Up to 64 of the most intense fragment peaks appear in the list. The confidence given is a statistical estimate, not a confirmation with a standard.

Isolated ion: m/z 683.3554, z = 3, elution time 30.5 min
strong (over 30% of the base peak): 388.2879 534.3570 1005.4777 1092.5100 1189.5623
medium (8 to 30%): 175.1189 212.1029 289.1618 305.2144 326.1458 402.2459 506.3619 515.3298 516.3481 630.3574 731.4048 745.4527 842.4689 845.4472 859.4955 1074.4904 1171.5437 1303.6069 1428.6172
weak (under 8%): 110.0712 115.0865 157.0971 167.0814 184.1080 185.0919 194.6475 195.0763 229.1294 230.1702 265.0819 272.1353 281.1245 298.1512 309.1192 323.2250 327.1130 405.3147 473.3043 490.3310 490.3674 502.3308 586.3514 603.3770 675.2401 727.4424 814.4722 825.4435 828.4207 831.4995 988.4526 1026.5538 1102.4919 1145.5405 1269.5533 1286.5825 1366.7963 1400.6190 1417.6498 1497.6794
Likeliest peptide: (+304.21)-KTPNNPSC(+57.02)NTDLINR, probable, 85% / K(+304.21)TPNNPSC(+57.02)NTDLINR, unlikely, 10%
The site of the modification is ambiguous.
Chemical formula: C78[13C]7H143N25[15N]2O29S; Theoretical neutral mass: 2047.0441 Da; Share of listed intensity explained: 82%; Cleavages seen: 13 of 14; Observed mass: 2047.044 Da; Residues the ladder does not order: K1-T2
Peak annotations (first sequence): y10 = 1189.5623 | b2 = 534.3570 | y9 = 1092.5100 | y8 = 1005.4777 | y7 = 845.4472 | int PN = 212.1029 | cleaved tag = 305.2144 | y4 = 515.3298 | b5 = 859.4955 | b4 = 745.4527 | y6 = 731.4048 | int PNN = 326.1458 | y10-H2O = 1171.5437 | a2 = 506.3619 | b2-H2O = 516.3481 | y5 = 630.3574 | y2 = 289.1618 | y11 = 1303.6069 | y1 = 175.1189 | y3 = 402.2459 | y9-H2O = 1074.4904 | b5-NH3 = 842.4689 | y8-NH3 = 988.4526 | y7-NH3 = 828.4207 | int PN-CO = 184.1080 | a1 = 405.3147 | y12 = 1417.6498 | int PS-CO = 157.0971 | y12-NH3 = 1400.6190 | int PS-H2O = 167.0814 | int PS = 185.0919 | y2-NH3 = 272.1353 | int PSC(+57.02)NTD = 675.2401 | y11-NH3 = 1286.5825 | b4-H2O = 727.4424 | y13-NH3 = 1497.6794 | b7-NH3 = 1026.5538 | a5 = 831.4995

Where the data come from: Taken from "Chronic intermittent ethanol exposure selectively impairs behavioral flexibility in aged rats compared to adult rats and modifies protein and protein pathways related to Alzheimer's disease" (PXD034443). Taxonomy: Rattus norvegicus. Sample details: material: hippocampus; time: young adult (8 weeks old at start); tmt mix: ethanol gavage and water gavage rats; fraction: 18. The protease used was trypsin. These spectra were measured on Q Exactive HF.